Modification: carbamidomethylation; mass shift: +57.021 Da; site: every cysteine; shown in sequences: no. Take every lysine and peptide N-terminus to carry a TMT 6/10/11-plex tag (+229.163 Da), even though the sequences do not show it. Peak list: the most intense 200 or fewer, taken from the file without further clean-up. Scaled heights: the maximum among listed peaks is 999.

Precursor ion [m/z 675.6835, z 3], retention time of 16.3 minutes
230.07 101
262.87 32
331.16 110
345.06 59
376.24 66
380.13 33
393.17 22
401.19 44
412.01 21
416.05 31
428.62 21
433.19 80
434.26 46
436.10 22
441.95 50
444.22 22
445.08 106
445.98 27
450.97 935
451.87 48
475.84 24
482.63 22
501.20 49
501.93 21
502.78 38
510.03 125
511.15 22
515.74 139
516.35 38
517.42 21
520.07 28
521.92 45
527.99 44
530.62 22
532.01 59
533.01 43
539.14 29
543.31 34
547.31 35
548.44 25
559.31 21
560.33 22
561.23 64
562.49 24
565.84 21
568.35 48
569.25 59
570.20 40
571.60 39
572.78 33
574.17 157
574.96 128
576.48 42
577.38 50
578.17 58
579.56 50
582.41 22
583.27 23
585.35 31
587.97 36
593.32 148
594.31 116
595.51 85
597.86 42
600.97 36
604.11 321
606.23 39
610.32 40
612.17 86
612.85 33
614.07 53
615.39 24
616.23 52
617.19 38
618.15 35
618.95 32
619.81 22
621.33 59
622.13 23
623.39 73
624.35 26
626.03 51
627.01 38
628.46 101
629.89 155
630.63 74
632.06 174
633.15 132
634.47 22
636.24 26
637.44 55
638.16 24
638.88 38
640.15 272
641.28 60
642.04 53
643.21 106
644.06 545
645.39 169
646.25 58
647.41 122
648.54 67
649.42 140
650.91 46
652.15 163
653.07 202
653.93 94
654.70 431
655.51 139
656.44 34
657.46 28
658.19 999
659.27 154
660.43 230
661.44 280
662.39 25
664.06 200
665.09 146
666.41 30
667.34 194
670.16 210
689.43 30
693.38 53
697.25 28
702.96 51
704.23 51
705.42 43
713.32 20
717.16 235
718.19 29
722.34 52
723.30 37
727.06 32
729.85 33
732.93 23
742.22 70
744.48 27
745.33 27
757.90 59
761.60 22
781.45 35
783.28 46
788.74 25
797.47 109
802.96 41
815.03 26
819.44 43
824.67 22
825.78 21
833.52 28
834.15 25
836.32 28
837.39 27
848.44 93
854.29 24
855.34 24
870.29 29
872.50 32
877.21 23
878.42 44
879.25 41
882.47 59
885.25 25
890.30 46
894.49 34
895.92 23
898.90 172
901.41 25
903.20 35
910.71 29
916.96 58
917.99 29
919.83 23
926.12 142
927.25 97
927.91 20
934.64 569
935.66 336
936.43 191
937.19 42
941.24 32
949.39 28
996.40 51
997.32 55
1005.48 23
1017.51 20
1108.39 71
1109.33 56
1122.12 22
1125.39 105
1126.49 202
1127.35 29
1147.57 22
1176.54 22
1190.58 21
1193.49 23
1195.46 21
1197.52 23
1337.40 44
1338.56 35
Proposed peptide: TKPDECNECGK
Confidence in the match: 99%
Not ruled out: none
Molecular formula: C75[13C]12H144N19[15N]3O28S2
Explained intensity: 15%
Cleavages seen: 8 of 10
Order not shown by the fragments: K2-D4
Labelled peaks: 376.24 (y1), 433.19 (y2), 593.32 (y3), 722.34 (y4), 836.32 (y5), 996.40 (y6), 1125.39 (y7), 331.16 (b1), 450.97 (b4²⁺), 515.74 (b5²⁺), 652.15 (b7²⁺), 717.16 (b8²⁺), 660.43 (a2 or y9-H2O²⁺)

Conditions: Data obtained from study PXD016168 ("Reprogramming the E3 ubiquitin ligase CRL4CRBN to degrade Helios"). Species: Homo sapiens. Experimental condition: run type: fraction series; strain: Jurkat; material: cells; health: T-cell acute lymphoblastic leukemia cell line; time: 4 hours; tmt channels: vehicle (DMSO) x3, ALV1 1 µM, ALV2 1 µM; fraction: 5. Digestion of the proteins employed trypsin. Instrument: Orbitrap Fusion Lumos, CID. Low-resolution MS/MS; allow 0.5 m/z on fragment masses.